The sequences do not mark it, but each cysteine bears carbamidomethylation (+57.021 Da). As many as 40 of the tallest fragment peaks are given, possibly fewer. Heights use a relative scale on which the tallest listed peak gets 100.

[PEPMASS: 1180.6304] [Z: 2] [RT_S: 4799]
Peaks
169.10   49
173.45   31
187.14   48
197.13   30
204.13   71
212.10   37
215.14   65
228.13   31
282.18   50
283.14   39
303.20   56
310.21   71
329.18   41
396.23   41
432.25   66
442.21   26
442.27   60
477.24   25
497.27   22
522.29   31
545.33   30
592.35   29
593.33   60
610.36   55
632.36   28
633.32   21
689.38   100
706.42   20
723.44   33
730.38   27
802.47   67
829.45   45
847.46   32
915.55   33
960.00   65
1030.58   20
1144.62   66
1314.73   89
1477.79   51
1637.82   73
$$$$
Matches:
#1 ITLNPAICYGINDILGSIEVGK | firm, 99%
Modifications: only the fixed ones | Calculated monoisotopic mass: 2359.2457 Da | Matched intensity: 89%
Labelled peaks: 169.10 -> internal-PA, 187.14 -> a2, 197.13 -> b2-H2O, 204.13 -> y2, 212.10 -> internal-NP, 215.14 -> b2, 228.13 -> internal-LN, 282.18 -> internal-PAI, 283.14 -> internal-NPA, 303.20 -> y3, 310.21 -> b3-H2O, 329.18 -> internal-TLN, 396.23 -> internal-LNPA, 432.25 -> y4, 442.21 -> internal-PAIC, 442.27 -> b4, 522.29 -> b5-NH3, 545.33 -> y5, 592.35 -> b6-H2O, 593.33 -> b6-NH3, 610.36 -> b6, 632.36 -> y6, 689.38 -> y7, 706.42 -> b7-NH3, 723.44 -> b7, 802.47 -> y8, 915.55 -> y9, 960.00 -> y18++, 1030.58 -> y10, 1144.62 -> y11, 1314.73 -> y13, 1477.79 -> y14, 1637.82 -> y15

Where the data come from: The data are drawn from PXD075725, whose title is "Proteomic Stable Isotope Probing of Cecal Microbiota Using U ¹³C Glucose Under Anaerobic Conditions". Conditions of this sample: organism: mouse cecal microbiota; treatment: 100% U-13C glucose labelling; medium: deoxygenated M9 medium with 0.3 g/L sodium thioglycolate; setting: anaerobic incubation. The sample was digested using trypsin. The instrument in this experiment was Orbitrap Fusion Lumos; ions were fragmented by HCD.